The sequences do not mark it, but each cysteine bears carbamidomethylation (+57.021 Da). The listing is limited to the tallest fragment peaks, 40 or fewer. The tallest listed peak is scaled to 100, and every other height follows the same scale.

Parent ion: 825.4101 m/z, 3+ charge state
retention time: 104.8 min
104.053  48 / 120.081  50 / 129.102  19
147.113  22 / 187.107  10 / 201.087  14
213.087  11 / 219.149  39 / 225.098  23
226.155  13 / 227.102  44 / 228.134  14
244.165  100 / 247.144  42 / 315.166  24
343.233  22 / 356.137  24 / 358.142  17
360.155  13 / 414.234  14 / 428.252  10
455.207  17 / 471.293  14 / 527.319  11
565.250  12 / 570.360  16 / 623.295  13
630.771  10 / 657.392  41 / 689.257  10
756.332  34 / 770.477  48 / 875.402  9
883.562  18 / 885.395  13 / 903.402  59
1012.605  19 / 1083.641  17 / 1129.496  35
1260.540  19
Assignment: SHMVSVDFPEMMAEIISVQVPK - very high, 99%
Mods: none; Molecular formula: C109H176N26O33S3; Error: +1.2 ppm; Intensity explained: 89%; Bond coverage: 17 of 21; Protein's organism: Homo sapiens; Neutral mass: 2473.208 Da; Order taken from the database: S1-H2, S5-D7, P9-E10
Explained peaks:
104.053  48 = immonium M / 120.081  50 = immonium F / 129.102  19 = y1-H2O
147.113  22 = y1 / 187.107  10 = int(VS) / 201.087  14 = int(AE)
213.087  11 = ? / 219.149  39 = ? / 225.098  23 = b2
226.155  13 = y2-H2O / 227.102  44 = int(PE) / 228.134  14 = int(VQ)
244.165  100 = y2 / 247.144  42 = ? / 315.166  24 = int(SVQ)
343.233  22 = y3 / 356.137  24 = b3 / 358.142  17 = int(PEM)
360.155  13 = int(DFP) / 414.234  14 = int(SVQV) / 428.252  10 = int(ISVQ)
455.207  17 = b4 / 471.293  14 = y4 / 527.319  11 = ?
565.250  12 = b10 2+ / 570.360  16 = y5 / 623.295  13 = b6-H2O
630.771  10 = b11 2+ / 657.392  41 = y6 / 689.257  10 = ?
756.332  34 = b7 / 770.477  48 = y7 / 875.402  9 = a8
883.562  18 = y8 / 885.395  13 = b8-H2O / 903.402  59 = b8
1012.605  19 = y9 / 1083.641  17 = y10 / 1129.496  35 = b10
1260.540  19 = b11

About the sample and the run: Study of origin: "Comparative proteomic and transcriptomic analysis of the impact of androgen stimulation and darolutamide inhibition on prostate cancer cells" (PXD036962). The sample is from Homo sapiens. The sample: strain: VCaP; material: prostate cancer cell line. Protease used: trypsin. Instrument: Q Exactive Plus, HCD.